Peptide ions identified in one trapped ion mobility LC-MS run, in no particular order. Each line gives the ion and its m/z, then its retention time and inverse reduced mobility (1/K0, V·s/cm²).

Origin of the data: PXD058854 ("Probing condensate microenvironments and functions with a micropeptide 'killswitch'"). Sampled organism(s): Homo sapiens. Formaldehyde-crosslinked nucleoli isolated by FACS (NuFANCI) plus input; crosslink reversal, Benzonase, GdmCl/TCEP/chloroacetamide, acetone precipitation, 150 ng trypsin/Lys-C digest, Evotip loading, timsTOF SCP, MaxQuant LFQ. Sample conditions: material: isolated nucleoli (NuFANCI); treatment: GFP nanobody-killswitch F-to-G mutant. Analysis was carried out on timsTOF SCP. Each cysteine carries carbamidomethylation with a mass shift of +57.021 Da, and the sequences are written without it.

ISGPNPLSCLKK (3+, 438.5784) RT 29.8 min; 1/K0 = 0.760
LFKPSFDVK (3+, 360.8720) RT 31.0 min; 1/K0 = 0.730
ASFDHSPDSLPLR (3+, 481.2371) RT 29.1 min; 1/K0 = 0.806
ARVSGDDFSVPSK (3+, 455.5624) RT 20.5 min; 1/K0 = 0.742
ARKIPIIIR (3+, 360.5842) RT 23.7 min; 1/K0 = 0.702
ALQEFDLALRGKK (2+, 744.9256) RT 30.9 min; 1/K0 = 1.043
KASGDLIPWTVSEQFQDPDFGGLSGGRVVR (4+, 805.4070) RT 50.2 min; 1/K0 = 0.985
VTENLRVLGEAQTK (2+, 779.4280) RT 25.7 min; 1/K0 = 1.038
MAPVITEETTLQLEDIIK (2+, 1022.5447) RT 56.7 min; 1/K0 = 1.212
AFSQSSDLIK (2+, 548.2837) RT 25.6 min; 1/K0 = 0.876
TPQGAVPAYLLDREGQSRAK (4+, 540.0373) RT 29.4 min; 1/K0 = 0.800
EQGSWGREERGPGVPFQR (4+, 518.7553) RT 25.4 min; 1/K0 = 0.807
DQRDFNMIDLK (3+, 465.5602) RT 35.4 min; 1/K0 = 0.762
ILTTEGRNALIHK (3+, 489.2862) RT 20.1 min; 1/K0 = 0.775
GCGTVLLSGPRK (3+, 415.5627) RT 20.1 min; 1/K0 = 0.751
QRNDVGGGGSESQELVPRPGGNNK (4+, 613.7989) RT 18.5 min; 1/K0 = 0.883
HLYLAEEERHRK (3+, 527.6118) RT 12.1 min; 1/K0 = 0.789
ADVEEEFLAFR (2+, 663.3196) RT 45.7 min; 1/K0 = 0.926
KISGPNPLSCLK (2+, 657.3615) RT 30.4 min; 1/K0 = 0.964
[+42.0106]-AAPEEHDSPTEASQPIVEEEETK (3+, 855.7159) RT 28.0 min; 1/K0 = 0.981
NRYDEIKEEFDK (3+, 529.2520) RT 24.9 min; 1/K0 = 0.792
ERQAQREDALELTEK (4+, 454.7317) RT 18.6 min; 1/K0 = 0.776
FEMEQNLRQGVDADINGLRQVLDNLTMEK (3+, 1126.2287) RT 61.9 min; 1/K0 = 1.297
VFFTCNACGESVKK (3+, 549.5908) RT 24.1 min; 1/K0 = 0.814
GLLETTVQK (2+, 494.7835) RT 24.6 min; 1/K0 = 0.828
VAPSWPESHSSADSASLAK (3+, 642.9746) RT 25.6 min; 1/K0 = 0.920
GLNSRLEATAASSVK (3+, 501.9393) RT 24.0 min; 1/K0 = 0.789
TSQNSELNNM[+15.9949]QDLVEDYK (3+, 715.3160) RT 41.6 min; 1/K0 = 0.868
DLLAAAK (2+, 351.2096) RT 22.7 min; 1/K0 = 0.696
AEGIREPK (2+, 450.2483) RT 11.4 min; 1/K0 = 0.805
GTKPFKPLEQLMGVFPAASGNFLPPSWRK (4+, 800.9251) RT 57.4 min; 1/K0 = 1.030